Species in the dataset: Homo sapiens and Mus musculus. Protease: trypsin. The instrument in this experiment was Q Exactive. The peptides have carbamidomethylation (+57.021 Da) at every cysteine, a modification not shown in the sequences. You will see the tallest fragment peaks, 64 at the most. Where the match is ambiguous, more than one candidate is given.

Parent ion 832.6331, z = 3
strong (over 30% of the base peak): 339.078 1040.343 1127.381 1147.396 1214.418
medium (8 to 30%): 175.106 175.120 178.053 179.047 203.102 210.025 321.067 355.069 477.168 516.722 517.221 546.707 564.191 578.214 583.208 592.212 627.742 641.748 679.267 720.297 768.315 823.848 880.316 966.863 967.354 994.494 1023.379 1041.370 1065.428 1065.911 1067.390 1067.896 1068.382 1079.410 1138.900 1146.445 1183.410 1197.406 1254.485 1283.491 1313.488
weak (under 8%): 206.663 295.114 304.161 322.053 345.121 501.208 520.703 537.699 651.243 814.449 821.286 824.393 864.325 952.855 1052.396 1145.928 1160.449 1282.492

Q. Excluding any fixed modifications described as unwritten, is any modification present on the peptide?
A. No, there is none to report.

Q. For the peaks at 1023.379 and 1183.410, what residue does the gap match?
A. The gap is 160.031, which matches cysteine (C) with carbamidomethylation, residue mass 160.031.

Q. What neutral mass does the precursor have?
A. The neutral mass is 2494.877 Da, from (m/z − 1.00728) × 3.

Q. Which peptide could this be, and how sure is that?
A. TTCCRPSCCVSSCCRPQCC
Confidence: firm, 99%

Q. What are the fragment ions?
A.
  179.047 y1
  339.078 y2
  564.191 y4
  720.297 y5
  880.316 y6
  1040.343 y7
  1127.381 y8
  1214.418 y9
  1313.488 y10
  1067.390 y16(2+)
  1147.396 y17(2+)
  203.102 b2
  679.267 b5
  1023.379 b8
  1183.410 b9
  592.212 b9(2+)
  1282.492 b10
  641.748 b10(2+)
  966.863 b15(2+)
  1079.410 b17(2+)
  321.067 y2-18
  1197.406 y9-17
  1138.900 y17-17(2+)
  345.121 b3-18
  583.208 b9-18(2+)
  175.106 a2
  1254.485 a10
  477.168 internal CCR
  578.214 internal TCCR
  1067.896 y16(2+) iso1
  1283.491 b10 iso1

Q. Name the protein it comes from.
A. Keratin-associated protein 4-2 (KRTAP4-2, Q9BYR5, Homo sapiens), residues 33 to 51 (not unique: other genes encoding it, 12).

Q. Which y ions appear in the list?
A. y1, y2, y4, y5, y6, y7, y8, y9, y10, y16 and y17.